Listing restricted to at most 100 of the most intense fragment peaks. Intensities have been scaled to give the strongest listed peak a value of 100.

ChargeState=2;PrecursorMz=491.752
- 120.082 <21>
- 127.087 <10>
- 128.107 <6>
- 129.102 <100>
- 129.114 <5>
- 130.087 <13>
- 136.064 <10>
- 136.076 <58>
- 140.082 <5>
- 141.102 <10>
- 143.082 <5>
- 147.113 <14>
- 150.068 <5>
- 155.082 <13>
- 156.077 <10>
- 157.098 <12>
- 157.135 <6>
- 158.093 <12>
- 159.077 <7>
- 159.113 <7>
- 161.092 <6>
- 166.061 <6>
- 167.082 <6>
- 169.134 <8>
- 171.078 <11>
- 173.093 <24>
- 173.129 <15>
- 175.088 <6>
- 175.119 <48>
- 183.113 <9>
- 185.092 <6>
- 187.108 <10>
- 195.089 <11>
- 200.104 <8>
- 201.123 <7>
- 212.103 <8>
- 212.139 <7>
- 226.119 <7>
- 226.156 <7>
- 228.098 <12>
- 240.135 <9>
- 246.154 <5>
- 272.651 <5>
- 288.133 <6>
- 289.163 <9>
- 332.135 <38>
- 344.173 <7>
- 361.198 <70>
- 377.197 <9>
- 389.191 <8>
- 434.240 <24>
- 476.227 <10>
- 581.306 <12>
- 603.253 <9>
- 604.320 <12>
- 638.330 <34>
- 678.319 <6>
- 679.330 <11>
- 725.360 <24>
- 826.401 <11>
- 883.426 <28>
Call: VGTSGFTSAR, probability 99%
Modifications: none
Intensity explained: 38%
Backbone bonds with an ion: 8 of 9
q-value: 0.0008
Annotated peaks:
immonium F 120.082
a(2) 129.102
immonium R 129.114
b(2) 157.098
y(1)-NH3 158.093
y(1) 175.119
b(3)-H2O 240.135
y(2) 246.154
y(4) 434.240
y(5) 581.306
y(6) 638.330
y(7) 725.360
y(8) 826.401
y(9) 883.426

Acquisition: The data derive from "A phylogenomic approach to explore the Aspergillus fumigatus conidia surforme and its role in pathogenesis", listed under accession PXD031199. Sample conditions: material: conidial surface peptides (trypsin shaving); medium: potato dextrose agar. Peptides were generated by digestion with trypsin. Mass spectrometer: Q Exactive HF.